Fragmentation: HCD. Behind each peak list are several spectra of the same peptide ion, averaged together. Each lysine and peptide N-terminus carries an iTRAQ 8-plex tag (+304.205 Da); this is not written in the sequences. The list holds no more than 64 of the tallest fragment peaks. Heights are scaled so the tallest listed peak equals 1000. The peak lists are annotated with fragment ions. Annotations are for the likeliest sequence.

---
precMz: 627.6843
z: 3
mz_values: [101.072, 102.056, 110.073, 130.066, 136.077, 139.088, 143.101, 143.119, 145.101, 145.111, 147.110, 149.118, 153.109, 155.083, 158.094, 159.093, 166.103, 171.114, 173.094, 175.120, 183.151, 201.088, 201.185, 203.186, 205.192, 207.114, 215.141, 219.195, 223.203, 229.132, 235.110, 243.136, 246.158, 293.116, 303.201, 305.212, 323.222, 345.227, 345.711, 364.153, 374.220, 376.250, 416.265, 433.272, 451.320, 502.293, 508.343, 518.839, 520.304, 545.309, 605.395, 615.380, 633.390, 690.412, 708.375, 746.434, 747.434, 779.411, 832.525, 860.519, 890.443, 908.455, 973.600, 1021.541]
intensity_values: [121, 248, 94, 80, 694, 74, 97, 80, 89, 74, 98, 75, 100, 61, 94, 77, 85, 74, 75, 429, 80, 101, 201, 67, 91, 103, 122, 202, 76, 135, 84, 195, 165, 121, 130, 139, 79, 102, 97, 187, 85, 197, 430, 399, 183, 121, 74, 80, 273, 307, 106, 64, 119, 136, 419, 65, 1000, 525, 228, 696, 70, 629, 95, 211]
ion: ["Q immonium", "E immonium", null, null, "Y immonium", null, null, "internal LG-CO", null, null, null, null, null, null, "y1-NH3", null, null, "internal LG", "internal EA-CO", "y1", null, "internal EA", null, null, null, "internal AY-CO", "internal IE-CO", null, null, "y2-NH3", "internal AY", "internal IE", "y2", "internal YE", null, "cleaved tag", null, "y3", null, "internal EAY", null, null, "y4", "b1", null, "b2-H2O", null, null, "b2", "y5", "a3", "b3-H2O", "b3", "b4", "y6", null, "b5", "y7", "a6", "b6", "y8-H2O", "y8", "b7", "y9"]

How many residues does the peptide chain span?
Number of residues: 15.

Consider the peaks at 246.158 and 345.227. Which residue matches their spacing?
Observed 99.069, residue mass 99.068, matched to valine (V).

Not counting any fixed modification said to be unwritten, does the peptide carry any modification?
No.

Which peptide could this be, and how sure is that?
{"QSLGGLIEAYEAVAR": "99%"}

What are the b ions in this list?
b1, b2, b3, b4, b5, b6 and b7.

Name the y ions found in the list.
y1, y2, y3, y4, y5, y6, y7, y8 and y9.

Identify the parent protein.
Phosphoribosylaminoimidazole-succinocarboxamide synthase (purC, P0A7D7), residues 216 to 230.

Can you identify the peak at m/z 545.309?
m/z 545.309 is y5: the last 5 residues (EAVAR), charge 1+.